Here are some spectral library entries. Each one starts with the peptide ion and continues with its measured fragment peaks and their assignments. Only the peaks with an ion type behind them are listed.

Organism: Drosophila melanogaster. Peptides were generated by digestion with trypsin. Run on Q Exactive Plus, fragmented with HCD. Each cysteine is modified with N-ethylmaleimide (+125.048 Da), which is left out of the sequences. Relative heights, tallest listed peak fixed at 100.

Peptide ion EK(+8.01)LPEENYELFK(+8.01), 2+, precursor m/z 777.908
120.081:7 = imm F
136.076:6 = imm Y
137.117:25 = y1-H2O
155.127:7 = y1
227.103:3 = internal-PE
248.149:47 = b2-H2O
266.159:22 = b2
302.196:7 = y2
361.233:25 = b3-H2O
379.243:74 = b3
415.280:4 = y3
588.787:20 = y9++
645.330:12 = y10++
762.293:3 = internal-PEENYE
768.900:17 = p-H2O++
821.428:4 = y6
950.473:6 = y7
1079.511:4 = y8
1176.567:100 = y9
1289.652:18 = y10
Confidence: very strong